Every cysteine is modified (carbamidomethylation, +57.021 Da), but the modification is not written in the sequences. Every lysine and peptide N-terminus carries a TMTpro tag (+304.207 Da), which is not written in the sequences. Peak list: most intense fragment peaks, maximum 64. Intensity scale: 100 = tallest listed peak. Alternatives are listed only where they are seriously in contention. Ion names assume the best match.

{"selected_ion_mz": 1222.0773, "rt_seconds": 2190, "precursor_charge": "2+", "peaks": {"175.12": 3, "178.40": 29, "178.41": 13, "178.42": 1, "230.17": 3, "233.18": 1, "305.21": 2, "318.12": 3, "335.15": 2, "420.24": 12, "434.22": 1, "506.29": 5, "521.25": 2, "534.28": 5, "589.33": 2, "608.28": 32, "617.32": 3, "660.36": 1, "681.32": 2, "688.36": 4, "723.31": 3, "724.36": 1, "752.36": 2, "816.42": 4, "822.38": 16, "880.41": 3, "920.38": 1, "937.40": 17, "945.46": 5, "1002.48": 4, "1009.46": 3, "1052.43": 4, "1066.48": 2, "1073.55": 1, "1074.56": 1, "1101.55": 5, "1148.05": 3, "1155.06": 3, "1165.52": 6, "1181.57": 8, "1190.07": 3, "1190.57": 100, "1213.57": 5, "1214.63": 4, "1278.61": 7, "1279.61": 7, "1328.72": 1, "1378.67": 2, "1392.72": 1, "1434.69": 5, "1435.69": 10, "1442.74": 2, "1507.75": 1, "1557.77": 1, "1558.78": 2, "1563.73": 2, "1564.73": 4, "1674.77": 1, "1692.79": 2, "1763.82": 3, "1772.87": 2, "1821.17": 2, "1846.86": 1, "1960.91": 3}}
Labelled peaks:
175.12,y1+
335.15,y2+
434.22,y3+
521.25,y4+
608.28,y5+
723.31,y6+
822.38,y7+
937.40,y8+
1052.43,y9+
1165.52,y10+
1278.61,y11+
1434.69,y13+
1563.73,y14+
420.24,b1+
534.28,b2+
681.32,b3+
752.36,b4+
880.41,b5+
1009.46,b6+
1066.48,b7+
318.12,y2-NH3+
920.38,y8-NH3+
1674.77,y15-NH3+
617.32,b3-CH4SO+
688.36,b4-CH4SO+
816.42,b5-CH4SO+
945.46,b6-CH4SO+
1002.48,b7-CH4SO+
1101.55,b8-CH4SO+
1214.63,b9-CH4SO+
1442.74,b11-CH4SO+
1557.77,b12-CH4SO+
506.29,a2+
724.36,a4+
1190.07,prec-CH4SO++
1213.57,prec-NH3++
305.21,tag ion
1279.61,y11+ iso1
Leading candidate: DNM(ox)AQEGVILDDVDSSVCR [99%]
Modifications: oxidation on M3 | Elemental formula: C92[13C]7H164N26[15N]2O39S2 | Calculated mass: 2442.1327 Da | Mass error: +3.0 ppm | Cleavages seen: 18 of 18 | Protein's organism: Homo sapiens

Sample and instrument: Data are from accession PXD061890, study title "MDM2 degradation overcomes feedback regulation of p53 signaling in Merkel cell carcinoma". The sample analysed here came from Homo sapiens. The protease used was trypsin. MS2 spectra: HCD, acquired on Orbitrap Fusion Lumos.